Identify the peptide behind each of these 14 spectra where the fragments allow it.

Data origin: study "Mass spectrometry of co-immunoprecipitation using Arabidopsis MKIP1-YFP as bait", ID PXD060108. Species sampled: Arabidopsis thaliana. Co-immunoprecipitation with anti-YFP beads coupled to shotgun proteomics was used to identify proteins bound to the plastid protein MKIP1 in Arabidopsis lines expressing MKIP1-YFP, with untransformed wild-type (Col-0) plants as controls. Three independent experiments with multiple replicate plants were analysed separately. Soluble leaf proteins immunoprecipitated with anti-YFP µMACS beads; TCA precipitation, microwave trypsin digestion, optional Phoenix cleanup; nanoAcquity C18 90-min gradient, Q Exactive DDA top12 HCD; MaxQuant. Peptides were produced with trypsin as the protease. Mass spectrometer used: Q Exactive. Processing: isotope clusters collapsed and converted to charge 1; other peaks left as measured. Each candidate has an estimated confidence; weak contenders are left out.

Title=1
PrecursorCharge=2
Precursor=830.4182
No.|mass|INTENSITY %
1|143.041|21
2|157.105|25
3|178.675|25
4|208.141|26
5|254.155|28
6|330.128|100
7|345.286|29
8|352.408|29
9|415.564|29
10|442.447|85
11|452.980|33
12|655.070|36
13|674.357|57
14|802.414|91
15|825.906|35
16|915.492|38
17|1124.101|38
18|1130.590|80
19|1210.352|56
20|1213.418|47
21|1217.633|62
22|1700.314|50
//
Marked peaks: 674.357 [y6]; 802.414 [y7 +Q]; 915.492 [y8 +L]; 1130.590 [y10 +SQ]; 1217.633 [y11 +S]; 330.128 [b3 +VDD]
Peptide: VDDLSSQLQTQAAQR
Posterior probability: 90%
Lower-ranked matches: n/a
Precursor mass error: -0.3 ppm | Residues whose order the peaks leave open: V1-D3, S6-Q7, T10-R15

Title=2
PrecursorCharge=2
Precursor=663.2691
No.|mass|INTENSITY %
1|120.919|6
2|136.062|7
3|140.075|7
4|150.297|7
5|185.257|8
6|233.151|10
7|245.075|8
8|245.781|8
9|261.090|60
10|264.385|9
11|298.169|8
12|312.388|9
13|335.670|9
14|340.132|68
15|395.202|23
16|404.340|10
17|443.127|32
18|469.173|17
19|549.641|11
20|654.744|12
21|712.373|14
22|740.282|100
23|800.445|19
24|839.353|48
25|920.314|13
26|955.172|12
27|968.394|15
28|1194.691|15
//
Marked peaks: 395.202 [y3 +YGR]; 740.282 [y6 +DDD]; 839.353 [y7 +V]; 968.394 [y8 +E]; 340.132 [b3-18]; 469.173 [b4-18]; 654.744 [precursor-17^2]; 261.090 [int. ME]
Peptide: EPMEVDDDYGR
Posterior probability: 90%
Lower-ranked matches: n/a
Precursor mass error: -0.4 ppm | Residues whose order the peaks leave open: E1-M3, Y9-R11

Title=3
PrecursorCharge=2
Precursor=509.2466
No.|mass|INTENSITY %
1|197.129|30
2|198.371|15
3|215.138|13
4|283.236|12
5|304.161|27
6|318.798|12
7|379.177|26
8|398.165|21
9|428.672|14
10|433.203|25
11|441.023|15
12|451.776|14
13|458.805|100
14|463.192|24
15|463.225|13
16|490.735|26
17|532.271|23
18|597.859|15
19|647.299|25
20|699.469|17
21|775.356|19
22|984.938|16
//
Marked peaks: 304.161 [y2 +ER]; 433.203 [y3 +E]; 532.271 [y4 +V]; 647.299 [y5 +D]; 775.356 [y6 +Q]; 379.177 [y6-18^2]; 215.138 [a2]
Peptide: EIQDVEER
Posterior probability: 99%
Lower-ranked matches: n/a
Precursor mass error: +1.2 ppm | Residues whose order the peaks leave open: E1-I2, E7-R8

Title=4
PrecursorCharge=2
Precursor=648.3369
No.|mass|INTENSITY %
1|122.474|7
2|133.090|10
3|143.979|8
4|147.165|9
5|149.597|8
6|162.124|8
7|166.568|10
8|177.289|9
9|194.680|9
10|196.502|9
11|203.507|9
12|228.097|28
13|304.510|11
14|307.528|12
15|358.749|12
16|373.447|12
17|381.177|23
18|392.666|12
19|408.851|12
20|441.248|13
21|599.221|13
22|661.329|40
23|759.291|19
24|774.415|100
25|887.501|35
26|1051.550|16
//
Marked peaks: 441.248 [y3 +FFK]; 661.329 [y5 +GY]; 774.415 [y6 +I]; 887.501 [y7 +L]; 228.097 [b3-18]
Peptide: SSAYLIGYFFK
Posterior probability: 90%
Lower-ranked matches: n/a
Precursor mass error: -0.4 ppm | Residues whose order the peaks leave open: S1-Y4, G7-Y8, F9-K11

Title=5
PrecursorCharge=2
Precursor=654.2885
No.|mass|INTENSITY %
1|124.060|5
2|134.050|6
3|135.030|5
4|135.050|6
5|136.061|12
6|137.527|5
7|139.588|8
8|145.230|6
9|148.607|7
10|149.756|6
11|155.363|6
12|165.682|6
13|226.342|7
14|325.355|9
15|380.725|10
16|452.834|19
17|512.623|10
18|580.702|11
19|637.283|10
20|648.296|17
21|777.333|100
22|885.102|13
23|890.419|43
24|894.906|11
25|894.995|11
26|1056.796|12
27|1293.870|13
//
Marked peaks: 648.296 [y6]; 777.333 [y7 +E]; 890.419 [y8 +L]
Peptide: SDNTLEESGEAR
Posterior probability: 90%
Lower-ranked matches: n/a
Precursor mass error: -1.0 ppm | Residues whose order the peaks leave open: S1-T4, E7-R12

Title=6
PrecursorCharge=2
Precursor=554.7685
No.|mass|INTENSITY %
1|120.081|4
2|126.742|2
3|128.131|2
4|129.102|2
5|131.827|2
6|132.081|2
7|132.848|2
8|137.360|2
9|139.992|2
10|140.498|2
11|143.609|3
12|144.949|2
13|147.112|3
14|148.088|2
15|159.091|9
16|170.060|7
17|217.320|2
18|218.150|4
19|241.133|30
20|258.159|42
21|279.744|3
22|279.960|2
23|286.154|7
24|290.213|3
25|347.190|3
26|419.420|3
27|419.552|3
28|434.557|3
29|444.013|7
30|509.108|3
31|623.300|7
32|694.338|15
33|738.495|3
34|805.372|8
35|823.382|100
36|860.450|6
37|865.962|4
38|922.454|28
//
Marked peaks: 147.112 [y1 +K]; 218.150 [y2 +A]; 347.190 [y3 +E]; 623.300 [y5 +FE]; 694.338 [y6 +A]; 823.382 [y7 +E]; 922.454 [y8 +V]; 286.154 [b2 +WV]; 129.102 [y1-18]; 805.372 [y7-18]; 258.159 [a2]; 120.081 [imm(F)]; 159.091 [imm(W)]
Peptide: WVEAFEEAK
Posterior probability: 99%
Lower-ranked matches: n/a
Precursor mass error: -1.1 ppm | Residues whose order the peaks leave open: F5-E6

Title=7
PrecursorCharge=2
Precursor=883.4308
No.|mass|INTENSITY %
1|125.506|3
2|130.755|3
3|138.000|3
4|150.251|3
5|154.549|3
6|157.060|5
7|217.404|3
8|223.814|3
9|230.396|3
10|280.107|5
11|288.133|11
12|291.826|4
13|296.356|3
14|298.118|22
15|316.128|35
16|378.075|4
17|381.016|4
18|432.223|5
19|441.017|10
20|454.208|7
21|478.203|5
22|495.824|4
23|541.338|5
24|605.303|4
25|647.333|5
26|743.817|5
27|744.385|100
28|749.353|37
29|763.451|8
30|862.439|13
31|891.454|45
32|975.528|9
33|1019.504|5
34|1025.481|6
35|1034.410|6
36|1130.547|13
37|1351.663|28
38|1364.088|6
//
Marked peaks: 647.333 [y6]; 744.385 [y7 +P]; 891.454 [y8 +F]; 1019.504 [y9 +Q]; 1351.663 [y12 +GFQ]; 316.128 [b2 +EW]; 1130.547 [y10-17]; 298.118 [b2-18]; 454.208 [b4-18]; 288.133 [a2]; 432.223 [int. VGFQ]
Peptide: EWVGFQQFPAATQEK
Posterior probability: 90%
Lower-ranked matches: n/a
Precursor mass error: -0.0 ppm | Residues whose order the peaks leave open: E1-W2, G4-Q6, A10-K15

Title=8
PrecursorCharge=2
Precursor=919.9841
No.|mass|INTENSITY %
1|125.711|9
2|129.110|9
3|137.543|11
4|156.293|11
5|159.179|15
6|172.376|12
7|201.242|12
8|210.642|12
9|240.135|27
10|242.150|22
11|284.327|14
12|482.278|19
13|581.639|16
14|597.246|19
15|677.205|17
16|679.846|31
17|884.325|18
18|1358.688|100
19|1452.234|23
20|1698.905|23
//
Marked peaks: 1358.688 [y14]; 679.846 [y14^2]; 242.150 [b2 +QL]; 240.135 [int. PAA]
Peptide: QLPAAPEVATSNAALSNGK
Posterior probability: 60%
Lower-ranked matches: n/a

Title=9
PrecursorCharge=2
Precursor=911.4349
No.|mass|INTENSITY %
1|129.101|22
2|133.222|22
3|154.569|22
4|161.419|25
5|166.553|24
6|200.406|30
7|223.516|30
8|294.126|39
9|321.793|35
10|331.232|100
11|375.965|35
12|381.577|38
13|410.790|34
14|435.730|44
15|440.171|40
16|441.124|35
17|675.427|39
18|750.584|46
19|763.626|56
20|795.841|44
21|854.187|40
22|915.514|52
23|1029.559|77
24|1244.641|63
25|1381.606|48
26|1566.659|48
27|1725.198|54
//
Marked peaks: 331.232 [y3 +LAK]; 915.514 [y8]; 1029.559 [y9 +N]; 1244.641 [y11 +SQ]; 129.101 [y1-18]
Peptide: YGNENSQNIDENILAK
Posterior probability: 90%
Lower-ranked matches: n/a
Precursor mass error: +0.6 ppm | Residues whose order the peaks leave open: Y1-N5, S6-Q7, I9-I13, L14-K16

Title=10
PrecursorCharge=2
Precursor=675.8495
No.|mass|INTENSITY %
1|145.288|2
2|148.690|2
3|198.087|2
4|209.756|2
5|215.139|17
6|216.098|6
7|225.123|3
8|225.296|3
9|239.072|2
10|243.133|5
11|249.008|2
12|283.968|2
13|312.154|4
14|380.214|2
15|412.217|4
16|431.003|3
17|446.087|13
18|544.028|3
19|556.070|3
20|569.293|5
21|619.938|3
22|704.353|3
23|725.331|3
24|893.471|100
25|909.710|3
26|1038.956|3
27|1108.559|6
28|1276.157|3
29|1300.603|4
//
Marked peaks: 569.293 [y5]; 893.471 [y8 +PQV]; 1108.559 [y10 +SQ]; 243.133 [b2 +EI]; 225.123 [b2-18]; 312.154 [b3-18]; 215.139 [a2]; 198.087 [int. SQ-18]; 216.098 [int. SQ]; 412.217 [int. PQVS]
Peptide: EISQPQVSFTSK
Posterior probability: 90%
Lower-ranked matches: n/a
Precursor mass error: +1.3 ppm | Residues whose order the peaks leave open: E1-I2, S3-Q4, P5-V7, S8-K12

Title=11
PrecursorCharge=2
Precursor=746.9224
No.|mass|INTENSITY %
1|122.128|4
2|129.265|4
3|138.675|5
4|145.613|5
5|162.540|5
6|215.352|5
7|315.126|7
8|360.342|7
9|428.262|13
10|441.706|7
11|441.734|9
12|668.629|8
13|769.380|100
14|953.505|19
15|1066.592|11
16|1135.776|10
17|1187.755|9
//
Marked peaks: 428.262 [y4]; 769.380 [y7 +PED]; 441.734 [y8^2 +L]; 953.505 [y9 +A]; 1066.592 [y10 +L]
Peptide: ALELLALPEDGVPR
Posterior probability: 90%
Lower-ranked matches: n/a
Precursor mass error: +0.4 ppm | Residues whose order the peaks leave open: A1-L4, P8-D10, G11-R14

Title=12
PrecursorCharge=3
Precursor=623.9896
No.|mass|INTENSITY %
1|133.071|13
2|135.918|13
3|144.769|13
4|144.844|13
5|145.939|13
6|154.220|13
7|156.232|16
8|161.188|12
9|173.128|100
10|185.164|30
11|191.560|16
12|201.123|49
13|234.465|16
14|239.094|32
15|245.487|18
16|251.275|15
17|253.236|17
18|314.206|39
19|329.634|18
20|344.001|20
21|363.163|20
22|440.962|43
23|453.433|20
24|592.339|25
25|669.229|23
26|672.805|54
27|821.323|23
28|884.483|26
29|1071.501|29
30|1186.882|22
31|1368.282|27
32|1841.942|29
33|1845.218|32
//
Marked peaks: 1071.501 [y10]; 672.805 [y13^2 +DSA]; 201.123 [b2 +SI]; 314.206 [b3 +L]; 173.128 [a2]
Peptide: SILVIDSAADASHSQIDK
Posterior probability: 60%
Lower-ranked matches: n/a

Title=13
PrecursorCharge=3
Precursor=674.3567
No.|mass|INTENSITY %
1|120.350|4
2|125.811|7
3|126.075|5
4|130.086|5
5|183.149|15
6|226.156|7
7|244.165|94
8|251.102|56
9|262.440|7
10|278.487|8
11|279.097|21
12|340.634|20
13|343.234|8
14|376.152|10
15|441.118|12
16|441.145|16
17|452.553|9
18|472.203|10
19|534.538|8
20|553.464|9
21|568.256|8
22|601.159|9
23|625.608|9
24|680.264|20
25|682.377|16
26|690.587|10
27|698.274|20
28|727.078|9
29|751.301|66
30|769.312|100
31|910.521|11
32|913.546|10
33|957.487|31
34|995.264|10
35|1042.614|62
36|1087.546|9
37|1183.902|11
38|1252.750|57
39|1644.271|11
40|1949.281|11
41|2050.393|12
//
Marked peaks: 244.165 [y2 +PK]; 343.234 [y3 +V]; 1042.614 [y10]; 1252.750 [y12 +PL]; 698.274 [b7]; 769.312 [b8 +A]; 130.086 [y1-17]; 226.156 [y2-18]; 680.264 [b7-18]; 340.634 [b7-18^2]; 751.301 [b8-18]; 376.152 [b8-18^2]
Peptide: HDASEASAPLGTSEIVLVPK
Posterior probability: 90%
Lower-ranked matches: n/a
Precursor mass error: +0.3 ppm | Residues whose order the peaks leave open: H1-S7, P9-L10, G11-L17, P19-K20

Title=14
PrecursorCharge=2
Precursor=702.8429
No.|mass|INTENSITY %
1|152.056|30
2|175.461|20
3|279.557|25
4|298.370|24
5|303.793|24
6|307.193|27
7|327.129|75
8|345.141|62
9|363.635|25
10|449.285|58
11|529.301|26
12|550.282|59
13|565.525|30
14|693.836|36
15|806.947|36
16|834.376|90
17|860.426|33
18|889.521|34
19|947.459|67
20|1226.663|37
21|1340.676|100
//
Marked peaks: 550.282 [y5]; 834.376 [y7 +M[Oxidation]H]; 947.459 [y8 +L]; 345.141 [b4]; 327.129 [b4-18]; 693.836 [precursor-18^2]
Peptide: EGSAILM[Oxidation]HTSSQK
Posterior probability: 90%
Lower-ranked matches: n/a
Precursor mass error: -0.2 ppm | Residues whose order the peaks leave open: E1-A4, M7-H8, T9-K13